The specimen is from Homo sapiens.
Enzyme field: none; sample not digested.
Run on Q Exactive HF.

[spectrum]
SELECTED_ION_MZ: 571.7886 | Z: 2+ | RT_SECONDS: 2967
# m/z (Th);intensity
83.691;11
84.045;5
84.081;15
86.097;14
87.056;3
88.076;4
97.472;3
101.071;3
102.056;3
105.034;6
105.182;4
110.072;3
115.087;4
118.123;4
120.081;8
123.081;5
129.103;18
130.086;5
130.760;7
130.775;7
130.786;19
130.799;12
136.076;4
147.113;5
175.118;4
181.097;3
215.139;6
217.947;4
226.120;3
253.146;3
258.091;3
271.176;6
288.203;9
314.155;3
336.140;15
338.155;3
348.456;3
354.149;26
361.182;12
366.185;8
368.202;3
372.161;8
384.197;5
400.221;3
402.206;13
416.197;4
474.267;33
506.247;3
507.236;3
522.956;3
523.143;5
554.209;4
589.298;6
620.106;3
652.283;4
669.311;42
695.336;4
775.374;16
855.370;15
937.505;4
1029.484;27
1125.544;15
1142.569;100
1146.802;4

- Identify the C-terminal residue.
  Leucine or isoleucine, symbol L/I.

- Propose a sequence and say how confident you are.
  NPRWDGERL
Chance of being right: 99%

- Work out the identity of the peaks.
  precursor 1142.57; b5 669.31; y4 474.27; y6 775.37; b7 855.37; L/I immonium 86.10; y2 288.20; y2-NH3 271.18; y5 589.30; E-H2O immonium 84.05; b5-NH3 652.28; b3 368.20; E immonium 102.06; b8++ 506.25; y3-NH3 400.22; a1 87.06

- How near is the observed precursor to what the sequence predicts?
  Using the theoretical m/z of 571.7887, one obtains an error of -0.2 ppm.

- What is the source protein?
  Myeloperoxidase (MPO, P05164), residues 434 to 442.